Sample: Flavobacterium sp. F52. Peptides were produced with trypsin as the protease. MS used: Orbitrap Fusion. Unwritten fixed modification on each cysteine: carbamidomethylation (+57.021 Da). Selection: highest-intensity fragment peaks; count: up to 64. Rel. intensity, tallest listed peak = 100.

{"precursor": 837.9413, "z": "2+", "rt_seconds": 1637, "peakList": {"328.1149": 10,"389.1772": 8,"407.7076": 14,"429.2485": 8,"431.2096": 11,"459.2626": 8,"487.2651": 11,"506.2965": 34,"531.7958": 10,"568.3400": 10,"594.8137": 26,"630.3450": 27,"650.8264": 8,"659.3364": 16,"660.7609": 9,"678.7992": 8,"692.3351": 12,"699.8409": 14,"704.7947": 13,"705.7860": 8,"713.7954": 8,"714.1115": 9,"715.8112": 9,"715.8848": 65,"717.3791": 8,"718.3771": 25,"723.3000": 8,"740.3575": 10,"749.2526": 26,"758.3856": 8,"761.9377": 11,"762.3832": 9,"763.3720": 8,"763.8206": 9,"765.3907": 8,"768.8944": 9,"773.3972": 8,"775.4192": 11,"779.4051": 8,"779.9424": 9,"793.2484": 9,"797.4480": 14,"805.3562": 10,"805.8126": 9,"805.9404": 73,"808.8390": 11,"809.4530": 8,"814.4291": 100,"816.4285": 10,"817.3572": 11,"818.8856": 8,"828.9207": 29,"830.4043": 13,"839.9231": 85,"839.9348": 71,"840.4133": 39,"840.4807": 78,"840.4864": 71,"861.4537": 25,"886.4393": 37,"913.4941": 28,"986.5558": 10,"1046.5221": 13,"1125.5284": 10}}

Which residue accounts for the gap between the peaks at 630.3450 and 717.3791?
The peaks are 87.0341 apart, matching serine (S) with residue mass 87.0320.

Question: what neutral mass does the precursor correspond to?
1673.868 Da, calculated as (m/z − 1.00728) × 2.

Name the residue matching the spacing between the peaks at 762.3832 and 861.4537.
Measured gap 99.0705 versus residue mass 99.0684: a match to valine (V).

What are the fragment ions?
a4 (459.26), b4 (487.27), y11^2+ (594.81), y6 (630.35), y12-NH3^2+ (650.83), y12^2+ (659.34), b13-NH3^2+ (699.84), y13^2+ (715.88), y7 (717.38), b6 (762.38), parent-CH4SO^2+ (805.94), y8 (814.43), b7 (861.45), y9 (913.49)

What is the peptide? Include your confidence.
  MILEM(+15.99)KVPSPGESIK (prob. 99%)

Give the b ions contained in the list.
b4, b6 and b7.